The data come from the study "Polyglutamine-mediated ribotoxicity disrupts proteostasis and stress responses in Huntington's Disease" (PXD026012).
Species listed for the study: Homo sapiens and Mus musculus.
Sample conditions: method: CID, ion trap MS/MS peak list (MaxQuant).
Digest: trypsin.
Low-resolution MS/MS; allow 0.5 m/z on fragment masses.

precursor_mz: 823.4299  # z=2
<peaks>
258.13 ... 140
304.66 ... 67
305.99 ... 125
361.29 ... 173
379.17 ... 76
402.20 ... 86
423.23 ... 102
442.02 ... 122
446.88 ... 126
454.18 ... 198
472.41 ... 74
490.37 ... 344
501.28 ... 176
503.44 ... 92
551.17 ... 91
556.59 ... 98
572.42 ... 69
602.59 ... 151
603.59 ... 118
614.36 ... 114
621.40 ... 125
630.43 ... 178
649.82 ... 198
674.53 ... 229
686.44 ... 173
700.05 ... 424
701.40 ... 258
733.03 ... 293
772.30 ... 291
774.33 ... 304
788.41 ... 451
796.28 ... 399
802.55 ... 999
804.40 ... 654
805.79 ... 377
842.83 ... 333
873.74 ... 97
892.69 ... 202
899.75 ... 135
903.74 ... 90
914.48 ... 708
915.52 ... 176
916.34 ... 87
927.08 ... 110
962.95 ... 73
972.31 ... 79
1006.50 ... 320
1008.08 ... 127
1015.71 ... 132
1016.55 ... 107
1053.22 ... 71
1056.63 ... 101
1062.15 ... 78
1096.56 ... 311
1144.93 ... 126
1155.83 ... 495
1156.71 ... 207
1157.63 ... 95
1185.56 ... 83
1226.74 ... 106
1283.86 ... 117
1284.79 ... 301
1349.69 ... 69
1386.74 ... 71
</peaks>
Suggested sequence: (+43.01)-MEVVEAAAAQLETLK
ID confidence: 0.70
Neutral mass: 1644.845 Da
Annotation: [(361.29, "y3"), (490.37, "y4"), (802.55, "y7"), (873.74, "y8"), (1015.71, "y10"), (1144.93, "y11"), (1386.74, "b13"), (472.41, "y4-H2O"), (1226.74, "y12-NH3"), (674.53, "a6"), (1016.55, "y10 13C")]